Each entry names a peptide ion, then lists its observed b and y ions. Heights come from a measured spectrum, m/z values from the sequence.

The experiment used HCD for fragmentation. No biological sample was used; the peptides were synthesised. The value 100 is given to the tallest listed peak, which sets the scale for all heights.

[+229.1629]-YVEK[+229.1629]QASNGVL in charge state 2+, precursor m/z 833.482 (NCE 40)
231.170	14	y2
393.234	93	b1
492.302	45	b2
553.834	64	b5(2+)
589.353	43	b6(2+)
621.345	53	b3
632.869	37	b7(2+)
689.890	100	b8(2+)
718.401	90	b9(2+)
767.935	11	b10(2+)
978.602	6	b4
1045.620	10	y8
1106.661	8	b5
1177.698	6	b6
1273.731	7	y10
1378.773	8	b8

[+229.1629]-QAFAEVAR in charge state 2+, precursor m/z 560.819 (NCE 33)
175.119	95	y1
246.156	7	y2
345.224	59	y3
358.229	48	b1
429.266	26	b2
474.267	5	y4
545.304	11	y5
576.334	27	b3
647.371	29	b4
692.373	19	y6
763.410	39	y7
776.414	100	b5
875.482	34	b6
946.520	28	b7

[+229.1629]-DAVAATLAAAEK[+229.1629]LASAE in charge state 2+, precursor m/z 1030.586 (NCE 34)
148.060	2	y1
219.098	1	y2
345.197	64	b1
416.234	89	b2
515.303	100	b3
586.340	78	b4
657.377	58	b5
758.425	42	b6
785.964	60	b12(2+)
842.506	46	b13(2+)
847.509	24	y6
871.509	23	b7
878.024	47	b14(2+)
921.540	30	b15(2+)
942.546	30	b8
957.059	10	b16(2+)
976.551	12	y7
1013.583	18	b9
1047.588	16	y8
1084.620	10	b10
1118.625	21	y9
1189.663	21	y10
1213.663	8	b11
1302.747	10	y11
1403.794	12	y12
1474.831	10	y13
1545.869	13	y14
1644.937	3	y15
1715.974	3	y16

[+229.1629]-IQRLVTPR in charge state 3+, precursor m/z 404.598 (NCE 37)
136.589	2	y2(2+)
175.119	86	y1
272.172	62	y2
314.211	84	b3(2+)
343.254	97	b1
370.753	26	b4(2+)
373.219	64	y3
420.287	38	b5(2+)
435.269	23	y7(2+)
470.811	34	b6(2+)
471.313	82	b2
472.288	100	y4
585.372	94	y5
740.498	8	b4
741.473	7	y6

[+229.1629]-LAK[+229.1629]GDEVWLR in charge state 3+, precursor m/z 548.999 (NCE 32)
175.119	88	y1
288.203	5	y2
343.254	21	b1
386.278	8	b3(2+)
414.291	6	b2
414.789	3	b4(2+)
472.302	99	b5(2+)
474.282	5	y3
536.824	76	b6(2+)
573.351	22	y4
586.358	100	b7(2+)
616.353	10	y8(2+)
651.872	40	y9(2+)
679.398	77	b8(2+)
702.393	50	y5
735.940	44	b9(2+)
874.442	9	y7
1072.640	3	b6
1171.709	5	b7

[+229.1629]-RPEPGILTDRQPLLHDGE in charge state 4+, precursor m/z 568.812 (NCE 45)
148.060	64	y1
193.639	14	b1(2+)
205.082	24	y2
242.166	8	b2(2+)
306.687	100	b3(2+)
320.109	16	y3
355.213	9	b4(2+)
383.724	51	b5(2+)
386.271	34	b1
440.266	52	b6(2+)
455.600	83	b10(3+)
457.168	34	y4
483.324	7	b2
496.808	41	b7(2+)
498.286	54	b11(3+)
530.637	63	b12(3+)
547.332	16	b8(2+)
568.332	62	b13(3+)
570.252	3	y5
604.845	56	b9(2+)
606.026	11	b14(3+)
612.367	16	b3
682.896	26	b10(2+)
746.925	11	b11(2+)
766.441	15	b5
795.452	7	b12(2+)
851.994	15	b13(2+)
879.525	10	b6
992.609	3	b7
1208.684	7	b9

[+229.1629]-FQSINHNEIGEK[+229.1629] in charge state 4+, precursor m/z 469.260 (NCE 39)
376.276	100	y1
478.761	23	b6(2+)
505.318	20	y2
528.288	2	y7(2+)
535.783	36	b7(2+)
562.340	71	y3
585.309	2	y8(2+)
600.304	30	b8(2+)
675.424	4	y4
685.367	2	y10(2+)
705.413	2	b4
819.456	10	b5
956.515	3	b6

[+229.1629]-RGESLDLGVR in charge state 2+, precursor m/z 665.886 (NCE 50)
175.119	100	y1
274.187	4	y2
331.209	9	y3
386.271	11	b1
386.729	3	b5(2+)
443.293	2	b2
444.243	28	b6(2+)
444.293	69	y4
444.743	13	y8(2+)
559.320	5	y5
572.335	7	b3
659.367	7	b4
759.436	5	y7
772.451	6	b5
887.478	28	b6
888.479	8	y8
945.500	5	y9
1000.562	3	b7

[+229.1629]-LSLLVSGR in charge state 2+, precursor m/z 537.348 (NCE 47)
175.119	88	y1
232.140	20	y2
319.172	25	y3
343.254	44	b1
418.241	17	y4
430.286	77	b2
531.325	12	y5
543.370	100	b3
644.409	6	y6
656.454	52	b4
731.441	22	y7
755.523	7	b5
842.555	2	b6

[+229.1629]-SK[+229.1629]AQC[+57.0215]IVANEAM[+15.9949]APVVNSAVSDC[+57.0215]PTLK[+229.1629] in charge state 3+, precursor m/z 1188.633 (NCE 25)
376.276	17	y1
489.360	4	y2
573.839	5	b6(2+)
623.373	6	b7(2+)
658.892	6	b8(2+)
687.460	21	y4
710.869	2	y11(2+)
715.913	8	b9(2+)
760.403	3	y12(2+)
780.434	20	b10(2+)
815.953	20	b11(2+)
847.491	25	y5
858.464	35	y14(2+)
889.471	39	b12(2+)
893.982	15	y15(2+)
924.989	100	b13(2+)
962.518	12	y6
967.500	6	y16(2+)
973.516	3	b14(2+)
1003.018	4	y17(2+)
1023.050	33	b15(2+)
1049.550	51	y7
1072.584	40	b16(2+)
1124.561	4	y19(2+)
1129.605	19	b17(2+)
1146.671	4	b6
1148.618	24	y8
1160.080	3	y20(2+)
1173.121	14	b18(2+)
1208.640	16	b19(2+)
1209.614	16	y21(2+)
1219.655	16	y9
1245.739	11	b7
1258.174	31	b20(2+)
1301.690	6	b21(2+)
1306.687	16	y10
1316.776	7	b8
1359.204	9	b22(2+)
1420.730	23	y11
1430.819	3	b9
1439.219	3	b23(2+)
1519.799	11	y12
1559.862	4	b10
1594.811	4	b26(2+)
1630.899	4	b11
1715.920	18	y14
1777.934	2	b12
1786.957	4	y15
1848.971	5	b13

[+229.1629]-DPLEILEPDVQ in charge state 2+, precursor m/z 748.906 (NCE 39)
147.076	46	y1
246.145	26	y2
345.197	53	b1
361.172	2	y3
442.250	6	b2
458.225	26	y4
555.334	17	b3
684.377	100	b4
797.461	60	b5
910.545	26	b6
1039.587	21	b7
1251.667	3	b9

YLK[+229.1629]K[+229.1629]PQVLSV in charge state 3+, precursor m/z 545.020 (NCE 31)
118.086	11	y1
205.118	44	y2
277.155	2	b2
317.710	3	b3(2+)
318.202	6	y3
417.271	1	y4
496.339	100	b4(2+)
500.324	7	y7(2+)
545.329	90	y5
608.895	46	b6(2+)
634.413	11	b3
642.382	7	y6
658.429	86	b7(2+)
678.953	7	y8(2+)
714.971	71	b8(2+)
758.487	19	b9(2+)
999.640	2	y7

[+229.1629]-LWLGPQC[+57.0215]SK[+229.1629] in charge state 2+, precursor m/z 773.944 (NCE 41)
343.254	100	b1
376.276	19	y1
424.729	3	y5(2+)
463.308	24	y2
529.334	84	b2
623.338	37	y3
642.418	33	b3
699.439	26	b4
751.397	11	y4
848.450	44	y5
905.471	82	y6
924.550	4	b6
1018.555	27	y7
1084.581	2	b7
1171.613	1	b8
1204.635	17	y8

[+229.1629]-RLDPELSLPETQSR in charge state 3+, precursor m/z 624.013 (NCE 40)
175.119	8	y1
193.639	10	b1(2+)
250.181	2	b2(2+)
262.151	2	y2
307.695	100	b3(2+)
356.221	1	b4(2+)
359.180	3	y6(2+)
386.271	4	b1
390.210	1	y3
420.742	9	b5(2+)
477.285	3	b6(2+)
491.257	12	y4
520.801	5	b7(2+)
614.382	16	b3
620.300	6	y5
717.353	25	y6
830.437	3	y7
840.478	4	b5
917.469	4	y8
953.562	1	b6
1030.553	2	y9
1040.594	2	b7
1256.648	6	y11